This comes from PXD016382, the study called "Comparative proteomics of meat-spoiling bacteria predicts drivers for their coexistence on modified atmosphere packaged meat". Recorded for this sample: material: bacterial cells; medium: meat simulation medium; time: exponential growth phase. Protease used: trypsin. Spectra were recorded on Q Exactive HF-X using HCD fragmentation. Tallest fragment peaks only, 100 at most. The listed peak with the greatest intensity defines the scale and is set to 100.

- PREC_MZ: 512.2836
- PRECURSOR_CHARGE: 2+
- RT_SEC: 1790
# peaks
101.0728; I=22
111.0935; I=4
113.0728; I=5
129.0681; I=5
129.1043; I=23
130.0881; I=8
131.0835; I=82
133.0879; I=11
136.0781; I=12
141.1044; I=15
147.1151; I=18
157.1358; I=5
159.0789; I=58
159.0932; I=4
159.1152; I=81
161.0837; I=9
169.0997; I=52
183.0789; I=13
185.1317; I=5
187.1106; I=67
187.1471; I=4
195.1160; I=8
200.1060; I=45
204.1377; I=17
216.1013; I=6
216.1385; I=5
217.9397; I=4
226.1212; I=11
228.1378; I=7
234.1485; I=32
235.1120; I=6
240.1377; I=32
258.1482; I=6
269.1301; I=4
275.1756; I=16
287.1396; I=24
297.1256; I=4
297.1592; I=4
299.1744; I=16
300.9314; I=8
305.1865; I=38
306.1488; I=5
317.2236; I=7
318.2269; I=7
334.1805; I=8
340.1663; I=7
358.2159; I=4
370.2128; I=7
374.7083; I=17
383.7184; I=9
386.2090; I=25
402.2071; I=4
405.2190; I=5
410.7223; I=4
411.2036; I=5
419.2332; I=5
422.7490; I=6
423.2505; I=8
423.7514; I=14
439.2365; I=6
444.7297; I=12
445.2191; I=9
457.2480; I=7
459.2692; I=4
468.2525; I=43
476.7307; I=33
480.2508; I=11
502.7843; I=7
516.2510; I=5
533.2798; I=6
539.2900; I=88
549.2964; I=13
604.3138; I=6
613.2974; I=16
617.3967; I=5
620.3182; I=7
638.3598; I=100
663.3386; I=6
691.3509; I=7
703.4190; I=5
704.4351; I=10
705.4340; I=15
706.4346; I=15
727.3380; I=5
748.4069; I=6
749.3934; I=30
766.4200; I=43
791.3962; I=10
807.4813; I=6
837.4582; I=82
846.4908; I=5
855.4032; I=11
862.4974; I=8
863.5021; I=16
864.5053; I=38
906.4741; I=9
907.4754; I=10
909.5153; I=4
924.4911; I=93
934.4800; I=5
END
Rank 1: VSAQVAYASK (0.99)
Monoisotopic mass: 1022.5397 Da; Error: +12.7 ppm; Explained intensity: 70%; Bonds covered: 9 of 9; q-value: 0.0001; Protein's organism: Brochothrix thermosphacta; Neutral mass: 1022.553 Da; Order not shown by the fragments: none
Peak labels: [(638.3598, "y6"), (924.4911, "y9"), (539.2900, "y5"), (837.4582, "y8"), (131.0835, "int SA-CO"), (159.1152, "a2"), (187.1106, "b2"), (159.0789, "int SA"), (169.0997, "b2-H2O"), (200.1060, "int AQ"), (468.2525, "y4"), (766.4200, "y7"), (305.1865, "y3"), (234.1485, "y2"), (240.1377, "b3-H2O"), (749.3934, "y7-NH3"), (386.2090, "b4"), (287.1396, "int SAQ"), (129.1043, "y1-H2O"), (101.0728, "immonium Q"), (147.1151, "y1"), (374.7083, "y7-H2O++"), (299.1744, "int AQV"), (136.0781, "immonium Y"), (907.4754, "y9-H2O isotope"), (383.7184, "y7++"), (906.4741, "y9-H2O"), (130.0881, "y1-NH3"), (334.1805, "int VAY"), (370.2128, "int AQVA"), (228.1378, "int QV"), (748.4069, "y7-H2O"), (235.1120, "int AY"), (258.1482, "b3"), (306.1488, "int AYA"), (405.2190, "int VAYA"), (419.2332, "y8++"), (216.1385, "y2-H2O"), (269.1301, "int SAQ-H2O"), (358.2159, "a4"), (410.7223, "y8-NH3++")]